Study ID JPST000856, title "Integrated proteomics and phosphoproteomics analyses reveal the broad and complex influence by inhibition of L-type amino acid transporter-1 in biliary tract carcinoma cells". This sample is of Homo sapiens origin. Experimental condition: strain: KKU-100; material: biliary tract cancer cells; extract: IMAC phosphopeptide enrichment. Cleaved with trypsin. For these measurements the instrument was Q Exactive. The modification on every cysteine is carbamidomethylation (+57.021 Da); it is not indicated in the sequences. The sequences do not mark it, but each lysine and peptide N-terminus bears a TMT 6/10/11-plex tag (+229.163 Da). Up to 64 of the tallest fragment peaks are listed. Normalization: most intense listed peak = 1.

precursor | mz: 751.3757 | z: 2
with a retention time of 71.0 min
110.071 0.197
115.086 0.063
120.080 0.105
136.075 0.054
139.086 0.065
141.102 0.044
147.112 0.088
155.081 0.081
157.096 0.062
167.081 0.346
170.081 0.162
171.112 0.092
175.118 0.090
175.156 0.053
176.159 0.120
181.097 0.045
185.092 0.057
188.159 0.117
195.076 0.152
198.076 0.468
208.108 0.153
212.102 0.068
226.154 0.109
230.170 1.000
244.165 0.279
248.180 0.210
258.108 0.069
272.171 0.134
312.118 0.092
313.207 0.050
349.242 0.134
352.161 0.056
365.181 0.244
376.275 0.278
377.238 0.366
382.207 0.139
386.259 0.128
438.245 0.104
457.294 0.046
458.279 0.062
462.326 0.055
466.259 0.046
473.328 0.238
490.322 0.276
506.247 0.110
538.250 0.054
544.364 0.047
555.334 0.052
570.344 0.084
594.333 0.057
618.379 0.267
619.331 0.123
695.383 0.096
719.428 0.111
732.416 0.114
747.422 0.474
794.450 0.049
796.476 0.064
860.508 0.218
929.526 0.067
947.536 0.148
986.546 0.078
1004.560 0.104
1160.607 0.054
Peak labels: y1 +K 376.275, y2 +N 490.322, y3 +Q 618.379, y4 +E 747.422, b1 +F 377.238, a1 349.242, immonium F 120.080, tag ion 230.170
Peptide: FS(ph)PNEQNK
Probability: 0.99
Competing matches: nothing close
Bond coverage: 5 of 7 | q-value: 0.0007 | Organism: Staphylococcus aureus | Observed mass: 1500.737 Da